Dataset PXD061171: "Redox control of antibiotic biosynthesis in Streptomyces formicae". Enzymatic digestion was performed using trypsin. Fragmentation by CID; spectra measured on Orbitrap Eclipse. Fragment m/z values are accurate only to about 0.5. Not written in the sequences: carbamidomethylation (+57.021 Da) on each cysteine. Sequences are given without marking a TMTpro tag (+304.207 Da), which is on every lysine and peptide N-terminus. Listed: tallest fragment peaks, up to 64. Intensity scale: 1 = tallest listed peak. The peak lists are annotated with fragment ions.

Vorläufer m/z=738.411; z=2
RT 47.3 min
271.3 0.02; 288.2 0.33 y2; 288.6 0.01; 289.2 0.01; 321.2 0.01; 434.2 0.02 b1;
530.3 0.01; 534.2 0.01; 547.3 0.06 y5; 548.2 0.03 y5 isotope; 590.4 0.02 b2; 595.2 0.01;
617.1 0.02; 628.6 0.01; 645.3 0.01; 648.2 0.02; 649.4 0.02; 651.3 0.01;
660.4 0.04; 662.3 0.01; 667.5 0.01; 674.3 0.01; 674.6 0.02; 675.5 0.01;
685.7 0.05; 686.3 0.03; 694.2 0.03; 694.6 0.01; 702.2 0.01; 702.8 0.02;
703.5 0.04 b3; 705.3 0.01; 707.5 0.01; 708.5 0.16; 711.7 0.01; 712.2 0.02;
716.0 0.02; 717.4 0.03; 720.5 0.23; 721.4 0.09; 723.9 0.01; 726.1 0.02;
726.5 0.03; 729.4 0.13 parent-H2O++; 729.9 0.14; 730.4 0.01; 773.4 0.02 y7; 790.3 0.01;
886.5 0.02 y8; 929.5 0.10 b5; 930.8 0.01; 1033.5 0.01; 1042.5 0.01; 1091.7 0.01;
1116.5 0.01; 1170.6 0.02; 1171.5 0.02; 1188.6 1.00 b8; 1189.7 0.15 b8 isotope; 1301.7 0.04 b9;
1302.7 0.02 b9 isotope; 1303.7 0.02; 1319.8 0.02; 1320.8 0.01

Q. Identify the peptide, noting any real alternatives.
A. ERLPEGSDLR (prob. 99%)